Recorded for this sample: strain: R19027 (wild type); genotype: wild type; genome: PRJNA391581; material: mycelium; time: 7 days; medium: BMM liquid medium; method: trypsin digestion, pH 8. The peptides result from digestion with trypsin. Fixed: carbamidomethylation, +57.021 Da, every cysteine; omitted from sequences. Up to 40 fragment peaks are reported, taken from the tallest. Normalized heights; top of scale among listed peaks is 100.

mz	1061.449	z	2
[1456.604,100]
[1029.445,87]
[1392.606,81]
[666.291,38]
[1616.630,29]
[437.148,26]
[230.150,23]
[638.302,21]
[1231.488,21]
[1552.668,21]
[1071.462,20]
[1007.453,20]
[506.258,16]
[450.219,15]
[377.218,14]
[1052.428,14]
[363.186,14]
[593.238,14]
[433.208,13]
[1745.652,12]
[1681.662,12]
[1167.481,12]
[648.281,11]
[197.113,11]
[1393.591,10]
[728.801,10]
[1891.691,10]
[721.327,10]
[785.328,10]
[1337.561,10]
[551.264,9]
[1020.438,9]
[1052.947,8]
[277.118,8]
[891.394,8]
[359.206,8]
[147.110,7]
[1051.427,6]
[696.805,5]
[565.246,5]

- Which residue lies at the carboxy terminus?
  K (lysine).

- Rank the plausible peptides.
    TKFECPQCGTQM(ox)STSSEK - 0.99

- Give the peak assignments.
  1456.60 y(13), 1029.45 prec-CH4SO++, 1392.61 y(13)-CH4SO, 666.29 b(5), 1616.63 y(14), 437.15 internal-FEC, 230.15 b(2), 638.30 y(6), 1231.49 y(11), 1071.46 y(10), 1007.45 y(10)-CH4SO, 506.26 b(4), 450.22 y(4), 377.22 b(3), 1052.43 prec-H2O++, 363.19 y(3), 1745.65 y(15), 1681.66 y(15)-CH4SO, 648.28 b(5)-H2O, 728.80 y(13)++, 785.33 y(7), 1337.56 b(11), 551.26 y(5), 1052.95 prec-NH3++, 277.12 internal-FE, 891.39 b(7), 359.21 b(3)-H2O, 147.11 y(1), 1051.43 b(8), 696.81 y(13)-CH4SO++